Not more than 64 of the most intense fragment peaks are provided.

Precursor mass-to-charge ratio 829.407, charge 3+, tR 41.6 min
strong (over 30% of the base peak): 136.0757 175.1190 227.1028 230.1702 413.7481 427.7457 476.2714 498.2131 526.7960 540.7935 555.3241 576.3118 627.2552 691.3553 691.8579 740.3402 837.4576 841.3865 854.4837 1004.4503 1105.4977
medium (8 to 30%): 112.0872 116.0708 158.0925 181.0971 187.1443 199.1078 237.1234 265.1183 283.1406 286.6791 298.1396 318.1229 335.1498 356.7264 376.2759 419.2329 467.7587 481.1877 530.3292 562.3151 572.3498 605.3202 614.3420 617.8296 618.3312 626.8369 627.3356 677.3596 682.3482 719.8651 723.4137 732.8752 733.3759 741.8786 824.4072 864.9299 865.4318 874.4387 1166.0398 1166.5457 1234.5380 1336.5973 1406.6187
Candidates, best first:
1. [+229.1629]-WRPANPEATETYTLEYC[+57.0215]R, 99%
Modifications: a TMT 6/10/11-plex tag on the N-terminus and carbamidomethylation on C17 | Formula: C107[13C]4H165N28[15N]O34S | Theoretical neutral mass: 2485.1899 Da | Intensity explained: 81% | From protein: Cardiomyopathy-associated protein 5 (Cmya5, Q70KF4) | Position in protein: 3495-3512 | Observed mass: 2485.199 Da | Order not shown by the fragments: W1-R2, P3-N5
Peak assignments:
175.1190: y1
335.1498: y2
498.2131: y3
627.2552: y4
740.3402: y5
841.3865: y6
1004.4503: y7
1105.4977: y8
1234.5380: y9
1406.6187: y11
572.3498: b2
286.6791: b2++
854.4837: b5
427.7457: b5++
476.2714: b6++
540.7935: b7++
576.3118: b8++
626.8369: b9++
691.3553: b10++
741.8786: b11++
158.0925: y1-NH3
318.1229: y2-NH3
481.1877: y3-NH3
555.3241: b2-NH3
723.4137: b4-NH3
837.4576: b5-NH3
419.2329: b5-NH3++
467.7587: b6-NH3++
617.8296: b9-H2O++
682.3482: b10-H2O++
732.8752: b11-H2O++
864.9299: b13-H2O++
199.1078: int. PE-CO
227.1028: int. PE
237.1234: int. TY-CO
265.1183: int. TY
283.1406: int. PAN
298.1396: int. PEA
112.0872: imm R-NH3
136.0757: imm Y
230.1702: whole tag
618.3312: b9-H2O++ iso1
627.3356: b9++ iso1
691.8579: b10++ iso1
733.3759: b11-H2O++ iso1
865.4318: b13-H2O++ iso1

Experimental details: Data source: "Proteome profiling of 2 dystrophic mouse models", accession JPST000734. Sample from Mus musculus. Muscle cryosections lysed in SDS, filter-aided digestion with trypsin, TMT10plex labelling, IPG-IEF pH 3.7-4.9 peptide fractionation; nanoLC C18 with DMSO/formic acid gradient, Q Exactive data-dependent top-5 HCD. Experimental condition: strain: C57BL/6 background; material: tibialis anterior muscle; health: mixed: healthy and Duchenne muscular dystrophy models; multiplexed genotypes: wild type, mdx, mdx52 (3 mice each); fraction: IEF fraction 71. The protein sample was treated with trypsin for digestion. The instrument in this experiment was Q Exactive; ions were fragmented by HCD.